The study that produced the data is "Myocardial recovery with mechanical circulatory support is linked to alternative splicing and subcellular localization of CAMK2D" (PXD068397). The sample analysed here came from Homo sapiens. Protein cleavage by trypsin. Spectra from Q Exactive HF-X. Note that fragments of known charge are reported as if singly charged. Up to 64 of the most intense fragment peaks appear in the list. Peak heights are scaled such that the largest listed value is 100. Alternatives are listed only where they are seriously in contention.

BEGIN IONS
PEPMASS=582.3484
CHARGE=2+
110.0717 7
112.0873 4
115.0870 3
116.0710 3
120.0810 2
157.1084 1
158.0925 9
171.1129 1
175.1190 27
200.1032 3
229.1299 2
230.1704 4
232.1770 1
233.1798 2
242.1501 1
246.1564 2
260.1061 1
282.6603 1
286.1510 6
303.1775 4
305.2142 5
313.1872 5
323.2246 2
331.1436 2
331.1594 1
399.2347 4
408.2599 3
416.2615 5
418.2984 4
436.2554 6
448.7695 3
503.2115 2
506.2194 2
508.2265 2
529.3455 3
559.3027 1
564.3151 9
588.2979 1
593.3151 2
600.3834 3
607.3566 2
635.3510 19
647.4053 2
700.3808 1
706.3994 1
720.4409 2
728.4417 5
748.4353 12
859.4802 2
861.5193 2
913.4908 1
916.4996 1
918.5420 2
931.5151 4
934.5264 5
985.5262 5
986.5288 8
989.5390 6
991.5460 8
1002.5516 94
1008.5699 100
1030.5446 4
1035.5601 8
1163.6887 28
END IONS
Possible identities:
1. (+304.21)-MQALLGAR | firm
Mods: a TMTpro tag on the N-terminus
Chemical formula: C44[13C]7H91N13[15N]2O13S
Calculated monoisotopic mass: 1162.6817 Da
Precursor mass error: +0.5 ppm
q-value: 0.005
Protein: Troponin I, cardiac muscle (TNNI3, P19429)
Location: 155-162
Protein's organism: Homo sapiens
Precursor neutral mass: 1162.682 Da
Residues whose order the peaks leave open: none
Interpreted peaks:
R-NH3 immonium	112.0873
y1-H2O	157.1084
y1-NH3	158.0925
y1	175.1190
y2-NH3	229.1299
int. LGA	242.1501
y2	246.1564
y3-NH3	286.1510
y3	303.1775
cleaved tag	305.2142
int. QAL	313.1872
y4-NH3	399.2347
a1	408.2599
y4	416.2615
b1	436.2554
y5	529.3455
b2	564.3151
y6	600.3834
a3	607.3566
b3	635.3510
a4	720.4409
y7	728.4417
b4	748.4353
b5	861.5193
b6	918.5420
p	1163.6887